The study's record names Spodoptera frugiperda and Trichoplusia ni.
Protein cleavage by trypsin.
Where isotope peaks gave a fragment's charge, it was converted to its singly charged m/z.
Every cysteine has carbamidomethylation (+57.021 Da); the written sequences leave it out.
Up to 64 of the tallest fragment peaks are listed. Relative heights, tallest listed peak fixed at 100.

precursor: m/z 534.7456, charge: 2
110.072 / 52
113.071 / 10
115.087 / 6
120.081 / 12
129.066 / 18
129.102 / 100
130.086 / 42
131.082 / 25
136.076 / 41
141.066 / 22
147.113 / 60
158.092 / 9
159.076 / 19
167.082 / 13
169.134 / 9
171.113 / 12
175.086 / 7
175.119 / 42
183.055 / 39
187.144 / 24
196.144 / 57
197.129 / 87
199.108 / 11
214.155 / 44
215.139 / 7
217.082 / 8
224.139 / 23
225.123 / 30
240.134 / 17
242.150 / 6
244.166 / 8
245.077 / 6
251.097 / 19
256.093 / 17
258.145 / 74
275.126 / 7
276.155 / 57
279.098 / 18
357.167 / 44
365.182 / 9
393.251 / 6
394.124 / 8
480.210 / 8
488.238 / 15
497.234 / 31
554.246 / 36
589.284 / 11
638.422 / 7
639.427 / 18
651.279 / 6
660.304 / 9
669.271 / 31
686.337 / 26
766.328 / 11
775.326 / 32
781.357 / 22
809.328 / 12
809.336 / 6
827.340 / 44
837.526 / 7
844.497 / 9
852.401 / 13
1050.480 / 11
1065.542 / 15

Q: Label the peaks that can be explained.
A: 129.102 [y1-H2O]; 258.145 [y2-H2O]; 147.113 [y1]; 276.155 [y2]; 827.340 [y7]; 214.155 [a2]; 130.086 [y1-NH3]; 136.076 [immonium Y]; 554.246 [y4]; 775.326 [b7-H2O]; 669.271 [y5]; 497.234 [b5-H2O]; 225.123 [b2-NH3]; 224.139 [b2-H2O]; 809.328 [y7-H2O]; 660.304 [b6-H2O]; 394.124 [internal-DYD]; 242.150 [b2]

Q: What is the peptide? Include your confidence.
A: QLGTDYDEK
ID confidence: firm, 99%

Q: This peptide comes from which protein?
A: Prohibitin (LOC126910725, H6T598, Spodoptera frugiperda), residues 124 to 132 (shared; other genes: 2).

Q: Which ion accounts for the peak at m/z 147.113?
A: m/z 147.113 is y1: the last residue (K), charge 1+.